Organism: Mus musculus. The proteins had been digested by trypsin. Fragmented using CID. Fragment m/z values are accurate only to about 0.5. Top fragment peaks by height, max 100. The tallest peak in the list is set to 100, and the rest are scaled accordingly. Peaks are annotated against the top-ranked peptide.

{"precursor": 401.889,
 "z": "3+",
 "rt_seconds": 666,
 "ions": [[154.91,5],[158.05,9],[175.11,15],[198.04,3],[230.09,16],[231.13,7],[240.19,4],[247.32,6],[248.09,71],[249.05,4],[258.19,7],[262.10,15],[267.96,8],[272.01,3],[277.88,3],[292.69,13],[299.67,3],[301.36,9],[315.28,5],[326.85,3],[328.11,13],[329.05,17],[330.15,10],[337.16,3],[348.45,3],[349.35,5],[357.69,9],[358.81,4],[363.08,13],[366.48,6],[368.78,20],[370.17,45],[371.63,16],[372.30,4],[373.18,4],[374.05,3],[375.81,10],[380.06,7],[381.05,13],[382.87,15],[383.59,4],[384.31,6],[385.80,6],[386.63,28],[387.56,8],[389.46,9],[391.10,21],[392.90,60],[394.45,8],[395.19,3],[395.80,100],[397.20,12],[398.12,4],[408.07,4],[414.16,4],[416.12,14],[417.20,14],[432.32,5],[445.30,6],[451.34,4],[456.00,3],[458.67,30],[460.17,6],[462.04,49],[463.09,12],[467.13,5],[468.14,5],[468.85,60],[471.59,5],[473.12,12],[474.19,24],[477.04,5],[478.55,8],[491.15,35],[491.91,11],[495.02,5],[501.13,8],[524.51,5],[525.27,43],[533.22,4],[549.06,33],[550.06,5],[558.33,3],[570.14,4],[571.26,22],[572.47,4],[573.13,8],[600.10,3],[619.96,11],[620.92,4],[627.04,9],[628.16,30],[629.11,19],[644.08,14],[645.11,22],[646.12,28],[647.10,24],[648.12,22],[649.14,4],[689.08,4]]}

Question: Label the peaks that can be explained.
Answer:
175.11 y1
262.10 y2
328.11 b5++
371.63 b6++
391.10 y3
395.80 prec-H2O+++
462.04 y4
463.09 y4 M+1
549.06 y5
550.06 y5 M+1

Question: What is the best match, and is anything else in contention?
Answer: (tmt)-GPLSASAESR
Reliability: almost certain, 99%